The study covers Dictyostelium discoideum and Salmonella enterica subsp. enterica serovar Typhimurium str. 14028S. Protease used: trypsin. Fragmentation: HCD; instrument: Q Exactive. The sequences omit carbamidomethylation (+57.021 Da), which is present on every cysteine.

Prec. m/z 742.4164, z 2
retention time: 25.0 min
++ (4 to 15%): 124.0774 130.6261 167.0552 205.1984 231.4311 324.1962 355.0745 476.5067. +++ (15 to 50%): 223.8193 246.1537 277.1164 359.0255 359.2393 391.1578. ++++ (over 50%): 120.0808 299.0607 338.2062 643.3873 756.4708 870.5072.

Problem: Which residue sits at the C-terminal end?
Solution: R, that is, arginine.

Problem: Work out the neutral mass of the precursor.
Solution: 1482.818 Da, found by subtracting 1.00728 from the m/z and multiplying the difference by 2.

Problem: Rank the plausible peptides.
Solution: (-17.03)-QLIFENIGQVIAR
Match probability: 99%

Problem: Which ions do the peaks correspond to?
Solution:
120.0808 imm. F
643.3873 y(6)
756.4708 y(7)
870.5072 y(8)
338.2062 b(3)
246.1537 y(2)
277.1164 internal FE
359.2393 y(3)
391.1578 internal FEN

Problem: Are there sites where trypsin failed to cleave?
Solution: It has none.